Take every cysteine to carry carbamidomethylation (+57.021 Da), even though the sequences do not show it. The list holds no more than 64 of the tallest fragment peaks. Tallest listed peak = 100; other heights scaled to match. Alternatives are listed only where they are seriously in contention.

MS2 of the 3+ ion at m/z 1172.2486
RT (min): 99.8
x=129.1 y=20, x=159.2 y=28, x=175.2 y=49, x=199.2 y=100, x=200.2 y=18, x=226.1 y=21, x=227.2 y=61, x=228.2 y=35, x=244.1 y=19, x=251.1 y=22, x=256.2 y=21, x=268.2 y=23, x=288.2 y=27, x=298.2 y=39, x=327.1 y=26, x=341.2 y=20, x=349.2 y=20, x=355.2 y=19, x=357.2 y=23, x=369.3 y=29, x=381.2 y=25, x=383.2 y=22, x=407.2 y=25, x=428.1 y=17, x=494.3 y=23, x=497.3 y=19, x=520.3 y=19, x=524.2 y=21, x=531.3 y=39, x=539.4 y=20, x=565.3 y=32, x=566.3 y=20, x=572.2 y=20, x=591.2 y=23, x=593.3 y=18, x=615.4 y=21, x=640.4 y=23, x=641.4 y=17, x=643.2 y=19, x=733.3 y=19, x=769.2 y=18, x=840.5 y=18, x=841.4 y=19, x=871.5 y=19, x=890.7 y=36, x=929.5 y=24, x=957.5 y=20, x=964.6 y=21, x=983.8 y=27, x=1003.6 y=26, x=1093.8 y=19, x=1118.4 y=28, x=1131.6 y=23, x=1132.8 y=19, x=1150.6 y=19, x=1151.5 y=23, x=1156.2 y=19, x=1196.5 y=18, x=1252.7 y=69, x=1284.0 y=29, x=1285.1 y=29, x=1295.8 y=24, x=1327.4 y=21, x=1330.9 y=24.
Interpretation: LIASENYASPAVLLTM[Oxidation]GTWFSDKYAEGTIGHR
Confidence: very likely, 90%
Precursor error: +0.0 ppm; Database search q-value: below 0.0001
Annotation:
m/z 159.2: imm. W
m/z 175.2: y1
m/z 199.2: a2
m/z 227.2: b2
m/z 298.2: b3
m/z 369.3: y3
m/z 640.4: y6
m/z 840.5: y8
m/z 1003.6: y9
m/z 1093.8: y19++
m/z 1131.6: y10
m/z 1284.0: y23++
m/z 1327.4: y24++

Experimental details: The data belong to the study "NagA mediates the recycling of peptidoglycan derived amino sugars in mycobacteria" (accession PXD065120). The sample was prepared from Mycolicibacterium smegmatis. The sample: material: whole cells; medium: Middlebrook 7H9; time: mid-exponential phase (OD600 0.8); genotype: wild type. Proteolysis was carried out with trypsin. Data were collected on Orbitrap Fusion. The fragment scans are low resolution (about ±0.5 m/z).